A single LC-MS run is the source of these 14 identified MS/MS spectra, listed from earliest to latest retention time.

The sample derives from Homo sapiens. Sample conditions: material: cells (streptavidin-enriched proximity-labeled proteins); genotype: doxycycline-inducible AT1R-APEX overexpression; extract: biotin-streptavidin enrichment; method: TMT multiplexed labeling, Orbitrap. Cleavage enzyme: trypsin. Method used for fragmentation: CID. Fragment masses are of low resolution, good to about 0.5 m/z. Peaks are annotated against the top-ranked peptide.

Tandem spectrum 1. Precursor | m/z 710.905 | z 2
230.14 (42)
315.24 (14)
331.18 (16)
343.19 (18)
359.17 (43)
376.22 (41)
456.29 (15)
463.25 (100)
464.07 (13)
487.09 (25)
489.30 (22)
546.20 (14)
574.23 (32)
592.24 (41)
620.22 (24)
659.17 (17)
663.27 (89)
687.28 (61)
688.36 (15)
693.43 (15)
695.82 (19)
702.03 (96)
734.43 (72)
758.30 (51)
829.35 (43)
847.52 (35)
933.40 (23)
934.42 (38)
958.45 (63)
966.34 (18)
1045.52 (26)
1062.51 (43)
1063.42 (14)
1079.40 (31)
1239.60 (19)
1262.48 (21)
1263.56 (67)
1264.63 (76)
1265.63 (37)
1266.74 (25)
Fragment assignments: a1+ (331.18), b1+ (359.17), y1+ (376.22), y2+ (463.25), y2+ isotope (464.07), b2+ (487.09), a3+ (546.20), b3+ (574.23), y3+ (592.24), y4+ (663.27), b4+ (687.28), b4+ isotope (688.36), precursor-H2O++ (702.03), y5+ (734.43), b5+ (758.30), b6+ (829.35), y6+ (847.52), y7+ (934.42), b7+ (958.45), b8+ or y8-NH3+ (1045.52), y8+ (1062.51), y8+ isotope (1063.42)
Candidate: [+229.1629]-EQSLAAESK[+229.1629]
P(correct): 99%
Mods: a TMT 6/10/11-plex tag on the N-terminus and a TMT 6/10/11-plex tag on K9; Molecular formula: C55[13C]8H107N13[15N]2O21; Backbone bonds with an ion: 8 of 8; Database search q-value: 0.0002; From protein: Kinesin-like protein KIF11 (KIF11, P52732); Residues: 610-618; Protein's organism: Homo sapiens

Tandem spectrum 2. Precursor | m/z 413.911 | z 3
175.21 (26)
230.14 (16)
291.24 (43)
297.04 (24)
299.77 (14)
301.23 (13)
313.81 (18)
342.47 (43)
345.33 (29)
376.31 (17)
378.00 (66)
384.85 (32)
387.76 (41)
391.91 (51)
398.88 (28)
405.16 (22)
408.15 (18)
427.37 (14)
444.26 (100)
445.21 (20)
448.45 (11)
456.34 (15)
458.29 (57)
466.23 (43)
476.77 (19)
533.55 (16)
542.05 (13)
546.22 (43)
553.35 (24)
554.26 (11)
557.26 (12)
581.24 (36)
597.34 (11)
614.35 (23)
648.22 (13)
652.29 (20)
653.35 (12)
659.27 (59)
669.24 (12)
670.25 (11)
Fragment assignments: y1+ (175.21), y4++ (230.14), a1+ (301.23), b3++ (313.81), b4++ (342.47), y3+ (345.33), y7++ (387.76), b5++ (391.91), precursor-H2O+++ (408.15), b6++ (448.45), y8++ (456.34), y4+ (458.29), b2+ (466.23), b7++ (476.77), b8++ (533.55), y5+ (557.26), y6+ (614.35)
Candidate: [+229.1629]-VHC[+57.0215]GVLGLR
P(correct): 99%
Mods: a TMT 6/10/11-plex tag on the N-terminus and carbamidomethylation on C3; Molecular formula: C51[13C]4H95N16[15N]O13S; Backbone bonds with an ion: 8 of 8; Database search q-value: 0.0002

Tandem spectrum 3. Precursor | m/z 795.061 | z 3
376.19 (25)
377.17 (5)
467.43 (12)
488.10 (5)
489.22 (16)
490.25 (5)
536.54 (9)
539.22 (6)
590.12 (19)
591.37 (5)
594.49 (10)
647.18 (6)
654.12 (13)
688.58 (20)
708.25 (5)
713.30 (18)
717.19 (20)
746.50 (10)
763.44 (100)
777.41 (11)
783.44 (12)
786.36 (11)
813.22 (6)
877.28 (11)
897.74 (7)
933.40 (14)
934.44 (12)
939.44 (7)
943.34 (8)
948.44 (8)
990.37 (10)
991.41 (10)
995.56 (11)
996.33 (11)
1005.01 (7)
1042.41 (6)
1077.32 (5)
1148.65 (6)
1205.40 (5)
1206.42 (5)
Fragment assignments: y1+ (376.19), y1+ isotope (377.17), y6++ (467.43), b8++ (488.10), y2+ (489.22), y2+ isotope (490.25), y9++ or y3+ (590.12), y10++ or b11++ (654.12), b13-H2O++ or b13-NH3++ (717.19), b16++ (897.74), y6+ (933.40), y7+ (990.37), b18-H2O++ (995.56), y8+ (1077.32), b10+ (1205.40)
Candidate: [+229.1629]-EGESASNATETSGPDMTIK[+229.1629]
P(correct): 90%
Mods: a TMT 6/10/11-plex tag on the N-terminus and a TMT 6/10/11-plex tag on K19; Molecular formula: C92[13C]8H165N23[15N]2O39S; Backbone bonds with an ion: 8 of 18; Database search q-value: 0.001; From protein: PALM2-AKAP2 fusion protein (PALM2AKAP2, Q9Y2D5); Residues: 176-194; Protein's organism: Homo sapiens

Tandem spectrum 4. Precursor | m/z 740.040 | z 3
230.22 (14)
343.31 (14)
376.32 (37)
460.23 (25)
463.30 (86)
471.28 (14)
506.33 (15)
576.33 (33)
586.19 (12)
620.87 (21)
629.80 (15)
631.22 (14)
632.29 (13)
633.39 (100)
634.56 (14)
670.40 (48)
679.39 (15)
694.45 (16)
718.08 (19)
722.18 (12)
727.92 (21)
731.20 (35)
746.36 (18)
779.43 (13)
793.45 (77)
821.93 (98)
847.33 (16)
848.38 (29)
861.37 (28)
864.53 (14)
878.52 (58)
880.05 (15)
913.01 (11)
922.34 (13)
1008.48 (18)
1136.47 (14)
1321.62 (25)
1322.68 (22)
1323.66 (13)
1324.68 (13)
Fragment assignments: y1+ (376.32), b2+ (460.23), y2+ (463.30), b7++ (506.33), y3+ (576.33), b8++ (586.19), b9-H2O++ (620.87), b9++ (629.80), y4+ (633.39), y4+ isotope (634.56), b10-H2O++ (670.40), b10++ (679.39), b4+ (694.45), b11-H2O++ (727.92), y5+ (746.36), b12++ (793.45), b13++ (821.93), y6+ (861.37), b14++ (878.52), y14++ (880.05), b15-H2O++ (913.01), b15++ (922.34)
Candidate: [+229.1629]-TEPHDSDC[+57.0215]SVDLGISK[+229.1629]
P(correct): 99%
Mods: a TMT 6/10/11-plex tag on the N-terminus, carbamidomethylation on C8 and a TMT 6/10/11-plex tag on K16; Molecular formula: C87[13C]8H154N22[15N]2O34S; Backbone bonds with an ion: 11 of 15; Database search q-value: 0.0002; From protein: Erbin (ERBIN, Q96RT1); Residues: 836-851; Protein's organism: Homo sapiens

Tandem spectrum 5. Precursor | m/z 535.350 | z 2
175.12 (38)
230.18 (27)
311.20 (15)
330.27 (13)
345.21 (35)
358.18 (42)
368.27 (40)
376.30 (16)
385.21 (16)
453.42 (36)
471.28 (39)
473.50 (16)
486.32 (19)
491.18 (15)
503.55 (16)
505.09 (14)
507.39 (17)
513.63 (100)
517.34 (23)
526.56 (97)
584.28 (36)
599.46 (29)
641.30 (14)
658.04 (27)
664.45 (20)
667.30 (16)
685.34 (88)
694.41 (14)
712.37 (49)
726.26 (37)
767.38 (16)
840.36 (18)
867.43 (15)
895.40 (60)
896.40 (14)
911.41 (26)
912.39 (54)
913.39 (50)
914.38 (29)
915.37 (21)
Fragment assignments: y1+ (175.12), a1+ (330.27), b1+ (358.18), y3+ (385.21), b2+ (471.28), y4+ (486.32), precursor-H2O++ (526.56), b3+ (584.28), y5+ (599.46), b4-H2O+ (667.30), b4+ (685.34), y6-H2O+ (694.41), y6+ (712.37), b6+ (895.40), b6+ isotope (896.40)
Candidate: [+229.1629]-QLLTPLR
P(correct): 98%
Mods: a TMT 6/10/11-plex tag on the N-terminus; Molecular formula: C46[13C]4H89N12[15N]O12; Backbone bonds with an ion: 5 of 6; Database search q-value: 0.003; From protein: Beta-galactosidase (lacZ, P00722); Residues: 776-782; Protein's organism: Escherichia coli

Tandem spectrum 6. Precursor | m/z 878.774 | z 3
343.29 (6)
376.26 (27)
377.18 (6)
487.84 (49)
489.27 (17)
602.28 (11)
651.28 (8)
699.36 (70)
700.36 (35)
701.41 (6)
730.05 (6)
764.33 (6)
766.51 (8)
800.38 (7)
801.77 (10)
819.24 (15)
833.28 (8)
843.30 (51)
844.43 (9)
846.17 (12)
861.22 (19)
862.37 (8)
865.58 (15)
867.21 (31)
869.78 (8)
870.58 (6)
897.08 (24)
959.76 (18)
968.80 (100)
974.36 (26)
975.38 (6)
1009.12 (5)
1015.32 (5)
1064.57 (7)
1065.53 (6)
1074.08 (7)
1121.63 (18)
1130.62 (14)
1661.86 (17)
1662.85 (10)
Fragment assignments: b1+ (343.29), y1+ (376.26), y1+ isotope (377.18), y2+ (489.27), y3+ (602.28), y4+ (699.36), y4+ isotope (700.36), y5+ (800.38), y13-NH3++ or y13-H2O++ (801.77), b14++ (861.22), b16-H2O++ or b16-NH3++ (959.76), b16++ (968.80), b7+ (1015.32), b18-H2O++ (1064.57)
Candidate: [+229.1629]-LPSDEDESGTEESDNTPLLK[+229.1629]
P(correct): 90%
Mods: a TMT 6/10/11-plex tag on the N-terminus and a TMT 6/10/11-plex tag on K20; Molecular formula: C105[13C]8H182N24[15N]2O45; Backbone bonds with an ion: 8 of 19; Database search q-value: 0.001; From protein: Kinase D-interacting substrate of 220 kDa (KIDINS220, Q9ULH0); Residues: 1519-1538; Protein's organism: Homo sapiens

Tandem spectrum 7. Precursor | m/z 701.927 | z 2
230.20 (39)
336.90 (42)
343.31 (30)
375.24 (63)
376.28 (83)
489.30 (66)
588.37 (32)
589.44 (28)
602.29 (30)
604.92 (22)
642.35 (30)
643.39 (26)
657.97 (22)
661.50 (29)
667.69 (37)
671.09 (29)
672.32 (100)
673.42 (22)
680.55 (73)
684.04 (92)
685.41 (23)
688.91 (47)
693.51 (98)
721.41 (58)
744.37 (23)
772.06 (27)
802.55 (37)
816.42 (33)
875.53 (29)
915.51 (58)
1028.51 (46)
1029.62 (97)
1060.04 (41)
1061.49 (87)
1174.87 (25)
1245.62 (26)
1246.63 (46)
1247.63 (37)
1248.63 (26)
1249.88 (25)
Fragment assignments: b1+ (343.31), y3+ (375.24), b4+ (642.35), y7-NH3+ (744.37), b8+ (1028.51)
Candidate: [+229.1629]-ISVLTVADTVR
P(correct): 90%
Mods: a TMT 6/10/11-plex tag on the N-terminus; Molecular formula: C59[13C]4H112N15[15N]O19; Backbone bonds with an ion: 3 of 10; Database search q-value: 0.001; From protein: VWFA and cache domain-containing protein 1 (CACHD1, Q5VU97); Residues: 264-274; Protein's organism: Homo sapiens

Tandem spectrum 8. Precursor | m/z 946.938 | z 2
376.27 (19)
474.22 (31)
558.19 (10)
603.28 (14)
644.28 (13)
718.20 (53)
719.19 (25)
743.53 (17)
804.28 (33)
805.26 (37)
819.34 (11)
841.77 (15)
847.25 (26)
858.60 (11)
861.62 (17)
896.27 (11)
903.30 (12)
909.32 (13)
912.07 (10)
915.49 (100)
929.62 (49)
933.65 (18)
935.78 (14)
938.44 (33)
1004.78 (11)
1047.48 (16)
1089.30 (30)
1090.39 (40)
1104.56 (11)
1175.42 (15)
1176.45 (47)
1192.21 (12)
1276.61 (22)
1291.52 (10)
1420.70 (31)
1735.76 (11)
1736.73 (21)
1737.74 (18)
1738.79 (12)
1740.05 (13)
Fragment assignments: b2+ (474.22), b3+ (603.28), b4+ (718.20), b4+ isotope (719.19), y5+ (804.28), a5+ (819.34), b5+ (847.25), b7+ (1089.30), y8+ (1175.42)
Candidate: [+229.1629]-EDEDEIEWWWAR
P(correct): 99%
Mods: a TMT 6/10/11-plex tag on the N-terminus; Molecular formula: C84[13C]4H118N19[15N]O27; Backbone bonds with an ion: 5 of 11; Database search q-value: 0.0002; From protein: Apoptosis-stimulating of p53 protein 2 (TP53BP2, Q13625); Residues: 1090-1101; Protein's organism: Homo sapiens

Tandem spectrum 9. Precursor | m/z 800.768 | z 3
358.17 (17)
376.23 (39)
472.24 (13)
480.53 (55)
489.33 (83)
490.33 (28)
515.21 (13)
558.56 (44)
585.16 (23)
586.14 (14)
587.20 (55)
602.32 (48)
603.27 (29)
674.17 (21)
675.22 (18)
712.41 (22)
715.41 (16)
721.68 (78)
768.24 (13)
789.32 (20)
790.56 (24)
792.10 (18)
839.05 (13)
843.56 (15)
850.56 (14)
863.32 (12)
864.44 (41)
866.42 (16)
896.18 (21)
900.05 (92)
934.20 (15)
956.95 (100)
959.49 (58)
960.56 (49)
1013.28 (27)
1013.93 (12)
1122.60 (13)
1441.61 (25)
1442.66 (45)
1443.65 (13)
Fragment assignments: y1-H2O+ or y4++ (358.17), y1+ (376.23), b5-H2O+ or y2-NH3+ (472.24), y6++ (480.53), y2+ (489.33), y2+ isotope (490.33), y7++ (558.56), b6-H2O+ (585.16), y8++ (587.20), y3+ (602.32), b7+ (674.17), b13-H2O++ (712.41), y4+ (715.41), b13++ (721.68), y11++ (790.56), b15++ (843.56), y12++ (864.44), b17++ (956.95), y6+ (959.49), b18++ (1013.28), b13+ (1441.61)
Candidate: [+42.0106]-ASMGTLAFDEYGRPFLIIK[+229.1629]
P(correct): 99%
Mods: acetylation on the N-terminus and a TMT 6/10/11-plex tag on K19; Molecular formula: C109[13C]4H175N24[15N]O30S; Backbone bonds with an ion: 9 of 18; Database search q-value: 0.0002; From protein: T-complex protein 1 subunit epsilon (CCT5, P48643); Residues: 2-20; Protein's organism: Homo sapiens

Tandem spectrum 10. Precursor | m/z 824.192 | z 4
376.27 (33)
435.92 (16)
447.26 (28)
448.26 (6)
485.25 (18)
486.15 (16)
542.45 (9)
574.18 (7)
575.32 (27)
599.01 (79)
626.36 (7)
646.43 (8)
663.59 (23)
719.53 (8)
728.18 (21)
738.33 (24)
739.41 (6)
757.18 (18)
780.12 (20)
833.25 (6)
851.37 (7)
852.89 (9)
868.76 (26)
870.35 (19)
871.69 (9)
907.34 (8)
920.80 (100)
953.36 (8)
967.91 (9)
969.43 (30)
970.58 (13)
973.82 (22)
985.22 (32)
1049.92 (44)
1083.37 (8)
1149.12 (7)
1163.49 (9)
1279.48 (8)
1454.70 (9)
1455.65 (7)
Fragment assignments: y1+ (376.27), b6++ (435.92), y2+ (447.26), y2+ isotope (448.26), b7++ (485.25), b8++ (542.45), y3+ (575.32), b9++ (599.01), b4+ (626.36), y4+ (738.33), y4+ isotope (739.41), b5+ (757.18), y11++ (780.12), y5+ (851.37), b14++ (868.76), b6+ (870.35), y13++ (871.69), y14++ (920.80), b16-H2O++ (953.36), b7+ (969.43), b7+ isotope (970.58), y15++ (985.22), y16++ (1049.92), b8+ (1083.37), y18++ (1163.49), b11+ (1454.70), b11+ isotope (1455.65)
Candidate: [+229.1629]-NPNAMLVNLEEPLASTYQDILYQAK[+229.1629]
P(correct): 99%
Mods: a TMT 6/10/11-plex tag on the N-terminus and a TMT 6/10/11-plex tag on K25; Molecular formula: C142[13C]8H239N33[15N]2O45S; Backbone bonds with an ion: 15 of 24; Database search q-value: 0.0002; From protein: Ras GTPase-activating-like protein IQGAP1 (IQGAP1, P46940); Residues: 242-266; Protein's organism: Homo sapiens

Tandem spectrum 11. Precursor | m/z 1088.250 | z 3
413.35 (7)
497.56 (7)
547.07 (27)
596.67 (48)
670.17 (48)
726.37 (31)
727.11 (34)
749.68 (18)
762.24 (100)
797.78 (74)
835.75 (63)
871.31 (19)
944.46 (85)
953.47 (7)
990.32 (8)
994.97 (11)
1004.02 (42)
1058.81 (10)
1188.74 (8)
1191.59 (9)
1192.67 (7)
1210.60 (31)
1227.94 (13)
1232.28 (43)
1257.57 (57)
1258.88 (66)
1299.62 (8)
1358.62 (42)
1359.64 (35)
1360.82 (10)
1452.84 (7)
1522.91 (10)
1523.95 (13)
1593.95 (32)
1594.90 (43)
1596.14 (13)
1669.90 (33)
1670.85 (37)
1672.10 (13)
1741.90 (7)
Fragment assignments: b7++ (497.56), b8++ (547.07), b5+ (749.68), y15++ (835.75), y16++ (871.31), b16++ (953.47), y8+ (990.32), b17++ (1004.02), b9+ (1191.59), b9+ isotope (1192.67), y11+ (1257.57), b22++ (1258.88), y12+ (1358.62), y12+ isotope (1359.64), b12+ (1522.91), b13+ (1593.95), y15+ (1669.90), y15+ isotope (1670.85)
Candidate: [+229.1629]-TAEFAPFVVFIAAPTITPGLNEDESLQR
P(correct): 90%
Mods: a TMT 6/10/11-plex tag on the N-terminus; Molecular formula: C147[13C]4H233N34[15N]O45; Backbone bonds with an ion: 10 of 27; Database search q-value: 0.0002; From protein: Peripheral plasma membrane protein CASK (CASK, O14936); Residues: 847-874; Protein's organism: Homo sapiens

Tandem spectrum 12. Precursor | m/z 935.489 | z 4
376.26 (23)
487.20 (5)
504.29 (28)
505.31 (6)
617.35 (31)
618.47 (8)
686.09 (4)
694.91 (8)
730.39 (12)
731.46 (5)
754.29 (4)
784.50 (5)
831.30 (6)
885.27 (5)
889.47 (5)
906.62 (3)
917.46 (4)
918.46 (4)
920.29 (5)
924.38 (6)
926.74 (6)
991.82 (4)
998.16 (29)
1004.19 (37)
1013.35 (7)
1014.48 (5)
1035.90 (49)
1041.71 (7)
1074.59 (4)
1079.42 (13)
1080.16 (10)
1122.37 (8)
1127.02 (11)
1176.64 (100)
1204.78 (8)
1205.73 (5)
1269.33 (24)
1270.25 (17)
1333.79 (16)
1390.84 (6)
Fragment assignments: y1+ (376.26), y2-NH3+ (487.20), y2+ (504.29), y2+ isotope (505.31), y3+ (617.35), y3+ isotope (618.47), y11++ (694.91), y4+ (730.39), y4+ isotope (731.46), b15++ (906.62), y7+ (1074.59), y18++ (1080.16), b19++ (1127.02), b21++ (1204.78), b22++ (1269.33), b25++ (1390.84)
Candidate: [+229.1629]-VNPPGIMSILDDVC[+57.0215]ATMHAVGEGADQTLLQK[+229.1629]
P(correct): 90%
Mods: a TMT 6/10/11-plex tag on the N-terminus, carbamidomethylation on C14 and a TMT 6/10/11-plex tag on K31; Molecular formula: C155[13C]8H270N40[15N]2O51S3; Backbone bonds with an ion: 12 of 30; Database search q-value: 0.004; From protein: Unconventional myosin-Ie (MYO1E, Q12965); Residues: 454-484; Protein's organism: Homo sapiens

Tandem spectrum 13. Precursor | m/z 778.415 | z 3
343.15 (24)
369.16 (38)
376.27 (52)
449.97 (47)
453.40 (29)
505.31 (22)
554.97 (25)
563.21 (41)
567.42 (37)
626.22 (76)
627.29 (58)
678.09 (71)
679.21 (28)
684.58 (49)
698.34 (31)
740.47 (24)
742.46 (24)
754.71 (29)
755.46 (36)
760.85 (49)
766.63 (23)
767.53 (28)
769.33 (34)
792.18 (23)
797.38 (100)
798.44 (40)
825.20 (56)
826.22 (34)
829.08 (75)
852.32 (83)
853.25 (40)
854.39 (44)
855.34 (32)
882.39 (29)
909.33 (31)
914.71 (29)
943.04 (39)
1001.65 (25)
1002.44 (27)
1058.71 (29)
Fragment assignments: y3+ (449.97), y4+ (563.21), b9-H2O++ (567.42), y5+ (678.09), y5+ isotope (679.21), b11++ (698.34), y12++ (740.47), b12++ (754.71), b5+ (797.38), b5+ isotope (798.44), y6+ (825.20), y6+ isotope (826.22), b6+ (854.39), y15++ (882.39)
Candidate: [+229.1629]-VLELLGPSLEDLFDLC[+57.0215]DR
P(correct): 90%
Mods: a TMT 6/10/11-plex tag on the N-terminus and carbamidomethylation on C16; Molecular formula: C101[13C]4H170N23[15N]O33S; Backbone bonds with an ion: 8 of 17; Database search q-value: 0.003

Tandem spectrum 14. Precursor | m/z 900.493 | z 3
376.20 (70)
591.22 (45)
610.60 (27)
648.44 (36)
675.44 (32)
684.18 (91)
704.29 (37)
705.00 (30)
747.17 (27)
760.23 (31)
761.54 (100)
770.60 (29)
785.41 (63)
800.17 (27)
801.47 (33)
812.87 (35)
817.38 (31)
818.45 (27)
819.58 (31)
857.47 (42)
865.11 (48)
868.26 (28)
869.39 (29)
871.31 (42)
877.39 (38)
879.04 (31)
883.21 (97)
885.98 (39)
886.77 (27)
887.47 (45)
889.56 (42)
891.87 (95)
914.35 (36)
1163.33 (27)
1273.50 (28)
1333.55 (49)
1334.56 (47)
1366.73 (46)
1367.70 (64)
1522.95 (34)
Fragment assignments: y3+ (376.20), y5+ or b3+ (591.22), b8++ (610.60), y12++ (684.18), y6+ (704.29), y7+ (817.38), b13-H2O++ (868.26), b13++ (877.39), b9+ (1333.55), b9+ isotope (1334.56), y12+ (1366.73)
Candidate: [+229.1629]-DFVLNC[+57.0215]EILPPLLELLTNSNR
P(correct): 90%
Mods: a TMT 6/10/11-plex tag on the N-terminus and carbamidomethylation on C6; Molecular formula: C118[13C]4H200N29[15N]O36S; Backbone bonds with an ion: 6 of 20; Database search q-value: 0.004; From protein: Importin subunit alpha-6 (KPNA5, O15131); Residues: 206-226; Protein's organism: Homo sapiens